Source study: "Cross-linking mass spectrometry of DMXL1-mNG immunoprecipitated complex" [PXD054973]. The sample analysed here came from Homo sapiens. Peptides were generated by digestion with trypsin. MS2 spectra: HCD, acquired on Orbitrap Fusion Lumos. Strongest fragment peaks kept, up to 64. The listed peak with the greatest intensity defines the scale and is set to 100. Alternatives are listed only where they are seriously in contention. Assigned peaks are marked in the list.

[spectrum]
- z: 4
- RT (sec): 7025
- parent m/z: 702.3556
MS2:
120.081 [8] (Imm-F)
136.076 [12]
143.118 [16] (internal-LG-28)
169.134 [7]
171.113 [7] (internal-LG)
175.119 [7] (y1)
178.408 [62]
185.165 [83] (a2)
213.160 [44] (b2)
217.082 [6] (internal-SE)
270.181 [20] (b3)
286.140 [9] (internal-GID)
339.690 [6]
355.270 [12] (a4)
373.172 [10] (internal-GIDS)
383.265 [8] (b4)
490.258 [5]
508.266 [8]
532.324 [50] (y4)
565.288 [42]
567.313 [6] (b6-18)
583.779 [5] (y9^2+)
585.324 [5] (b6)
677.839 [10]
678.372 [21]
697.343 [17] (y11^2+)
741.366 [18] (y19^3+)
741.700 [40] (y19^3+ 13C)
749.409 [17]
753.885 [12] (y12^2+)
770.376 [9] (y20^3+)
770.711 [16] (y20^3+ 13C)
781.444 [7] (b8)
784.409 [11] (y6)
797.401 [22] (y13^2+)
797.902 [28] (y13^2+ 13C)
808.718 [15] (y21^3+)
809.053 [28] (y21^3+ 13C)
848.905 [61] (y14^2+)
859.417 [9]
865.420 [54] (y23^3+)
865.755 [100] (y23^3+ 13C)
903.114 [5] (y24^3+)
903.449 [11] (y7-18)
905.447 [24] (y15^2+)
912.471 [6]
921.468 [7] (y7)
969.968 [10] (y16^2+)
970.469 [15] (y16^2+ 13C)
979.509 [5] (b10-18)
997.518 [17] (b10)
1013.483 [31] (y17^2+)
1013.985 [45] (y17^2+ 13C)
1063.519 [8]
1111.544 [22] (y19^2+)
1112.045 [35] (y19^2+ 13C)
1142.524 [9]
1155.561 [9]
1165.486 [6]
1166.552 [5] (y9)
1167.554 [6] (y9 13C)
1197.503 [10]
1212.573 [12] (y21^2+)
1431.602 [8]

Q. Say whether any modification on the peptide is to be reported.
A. No modifications to list.

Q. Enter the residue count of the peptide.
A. 25 residues long.

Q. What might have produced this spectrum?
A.
1) VLGIDSPVSELCSLNINMHHDPFLR, probability 0.99

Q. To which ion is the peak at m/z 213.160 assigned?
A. The ion observed at m/z 213.160 is b2. It represents the first 2 residues (VL), charge 1+.

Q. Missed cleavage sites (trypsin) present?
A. No missed sites.

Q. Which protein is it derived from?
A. DmX-like protein 1 (DMXL1, Q9Y485), residues 1749 to 1773.

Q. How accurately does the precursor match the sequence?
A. Expected m/z 702.3558; deviation -0.3 ppm.